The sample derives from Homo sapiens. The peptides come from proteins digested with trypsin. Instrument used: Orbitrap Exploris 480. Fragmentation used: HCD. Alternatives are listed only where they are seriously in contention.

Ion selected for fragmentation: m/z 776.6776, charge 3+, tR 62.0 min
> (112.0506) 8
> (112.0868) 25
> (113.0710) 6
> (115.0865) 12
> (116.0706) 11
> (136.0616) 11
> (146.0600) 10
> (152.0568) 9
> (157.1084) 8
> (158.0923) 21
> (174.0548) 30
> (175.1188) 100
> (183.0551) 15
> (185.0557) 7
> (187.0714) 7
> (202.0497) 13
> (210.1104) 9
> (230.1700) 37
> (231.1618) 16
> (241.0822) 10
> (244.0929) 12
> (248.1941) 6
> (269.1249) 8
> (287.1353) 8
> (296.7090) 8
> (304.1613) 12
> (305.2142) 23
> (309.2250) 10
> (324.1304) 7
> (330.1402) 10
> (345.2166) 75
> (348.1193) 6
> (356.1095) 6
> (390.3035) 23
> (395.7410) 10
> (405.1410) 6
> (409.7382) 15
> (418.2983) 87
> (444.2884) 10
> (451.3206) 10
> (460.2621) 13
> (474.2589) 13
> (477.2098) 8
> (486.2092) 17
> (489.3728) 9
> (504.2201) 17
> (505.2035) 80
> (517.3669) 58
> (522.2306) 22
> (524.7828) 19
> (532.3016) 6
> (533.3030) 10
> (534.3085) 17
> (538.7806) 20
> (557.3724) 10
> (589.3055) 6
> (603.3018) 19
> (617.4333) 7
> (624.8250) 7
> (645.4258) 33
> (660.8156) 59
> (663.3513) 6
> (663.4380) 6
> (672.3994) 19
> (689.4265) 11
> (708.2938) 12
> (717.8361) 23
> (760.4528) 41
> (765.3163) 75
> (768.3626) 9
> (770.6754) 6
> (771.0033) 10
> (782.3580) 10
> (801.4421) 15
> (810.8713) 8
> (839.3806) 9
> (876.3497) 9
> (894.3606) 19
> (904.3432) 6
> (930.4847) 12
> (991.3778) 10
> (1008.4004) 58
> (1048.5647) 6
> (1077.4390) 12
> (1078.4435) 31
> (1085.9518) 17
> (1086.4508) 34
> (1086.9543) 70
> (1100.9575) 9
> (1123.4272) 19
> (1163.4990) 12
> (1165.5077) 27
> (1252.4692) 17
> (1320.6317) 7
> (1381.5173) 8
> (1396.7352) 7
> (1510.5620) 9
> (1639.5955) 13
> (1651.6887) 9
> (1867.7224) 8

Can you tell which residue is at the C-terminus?
It is arginine (R).

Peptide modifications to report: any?
Yes. Modification(s): a TMTpro tag on the N-terminus and dioxidation on W14.

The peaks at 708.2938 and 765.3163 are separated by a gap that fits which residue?
Gap of 57.0225 observed, consistent with residue mass 57.0215 for glycine (G).

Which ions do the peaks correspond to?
[(112.09, "R-NH3 immonium"), (157.11, "y1-H2O"), (158.09, "y1-NH3"), (175.12, "y1"), (187.07, "internal EG"), (231.16, "b1^2+"), (244.09, "internal NE"), (287.14, "y2-NH3"), (304.16, "y2"), (305.21, "whole tag"), (345.22, "b3^2+"), (348.12, "internal EW(+31.99)"), (405.14, "internal GEW(+31.99)"), (409.74, "b4^2+"), (474.26, "b5^2+"), (504.22, "y3-H2O"), (505.20, "y3-NH3"), (522.23, "y3"), (538.78, "b6^2+"), (557.37, "b2-NH3"), (603.30, "b7^2+"), (660.82, "b8^2+"), (672.40, "b3-NH3"), (689.43, "b3"), (708.29, "y5"), (717.84, "b9^2+"), (765.32, "y6"), (770.68, "prec-H2O^3+"), (771.00, "prec-NH3^3+"), (782.36, "b10^2+"), (801.44, "b4-NH3"), (810.87, "b11^2+"), (839.38, "b12^2+"), (876.35, "y7-H2O"), (894.36, "y7"), (930.48, "b5-NH3"), (991.38, "y8-NH3"), (1008.40, "y8"), (1123.43, "y9"), (1252.47, "y10"), (1320.63, "b8"), (1381.52, "y11"), (1510.56, "y12"), (1639.60, "y13"), (1867.72, "y15")]

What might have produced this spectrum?
(+304.21)-RLDEEEEDNEGGEW(+31.99)ER
How sure: high

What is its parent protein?
Eukaryotic translation initiation factor 3 subunit C (EIF3C, Q99613), residues 288 to 303.